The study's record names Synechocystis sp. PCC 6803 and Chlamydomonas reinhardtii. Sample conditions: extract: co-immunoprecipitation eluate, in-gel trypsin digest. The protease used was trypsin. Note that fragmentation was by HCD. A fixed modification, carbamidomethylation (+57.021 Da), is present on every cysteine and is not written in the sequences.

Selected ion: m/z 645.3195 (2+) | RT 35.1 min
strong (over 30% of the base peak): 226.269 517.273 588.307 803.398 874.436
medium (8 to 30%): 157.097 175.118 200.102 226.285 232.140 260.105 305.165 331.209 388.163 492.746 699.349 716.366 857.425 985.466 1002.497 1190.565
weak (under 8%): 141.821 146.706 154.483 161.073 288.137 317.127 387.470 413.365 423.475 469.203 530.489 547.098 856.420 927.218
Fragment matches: 157.097 (b2), 175.118 (y1), 200.102 (internal QA), 232.140 (y2), 260.105 (internal MQ), 288.137 (b3), 317.127 (internal GMQ), 331.209 (y3), 388.163 (internal GMQA), 492.746 (y10-H2O++), 517.273 (y5), 588.307 (y6), 716.366 (y7), 803.398 (y8), 856.420 (y9-H2O), 874.436 (y9), 985.466 (y10-NH3), 1002.497 (y10), 1190.565 (y12)
First choice: VGMQASQAGEVGR
Conf.: almost certain
Other candidates: none close
PTMs: none
Elemental formula: C51H88N18O19S
Calculated monoisotopic mass: 1288.6194 Da
Matched intensity: 70%
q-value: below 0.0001
Order not shown by the fragments: G9-E10